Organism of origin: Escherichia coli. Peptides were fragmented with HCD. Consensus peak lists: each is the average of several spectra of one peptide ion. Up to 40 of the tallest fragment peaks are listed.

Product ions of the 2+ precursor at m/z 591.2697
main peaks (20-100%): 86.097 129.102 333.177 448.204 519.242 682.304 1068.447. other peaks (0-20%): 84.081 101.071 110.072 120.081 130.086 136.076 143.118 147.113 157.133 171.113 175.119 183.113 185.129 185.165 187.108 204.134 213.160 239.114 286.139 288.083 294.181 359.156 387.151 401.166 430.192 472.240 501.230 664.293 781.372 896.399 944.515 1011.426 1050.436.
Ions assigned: [(147.113, "y1+ +K"), (333.177, "y3+ +GE"), (448.204, "y4+ +N(+0.98)"), (519.242, "y5+ +A"), (682.304, "y6+ +Y"), (781.372, "y7+ +V"), (896.399, "y8+ +D"), (1011.426, "y9+ +D"), (1068.447, "y10+ +G"), (171.113, "b2+ +IG"), (286.139, "b3+ +D"), (401.166, "b4+ +D"), (129.102, "y1-H2O+"), (130.086, "y1-NH3+"), (430.192, "y4-H2O+"), (501.230, "y5-H2O+"), (664.293, "y6-H2O+"), (1050.436, "y10-H2O+"), (143.118, "a2+"), (288.083, "internal GDD"), (387.151, "internal GDDV"), (84.081, "imm. K-NH3"), (86.097, "imm. L/I"), (136.076, "imm. Y")]
Likeliest peptide: IGDDVYAN(+0.98)GEK
Chance of being right: 99%
Theoretical neutral mass: 1180.5248 Da | Bonds covered: 9 of 10 | Species: Escherichia coli | Stretches of unproven order: G9-E10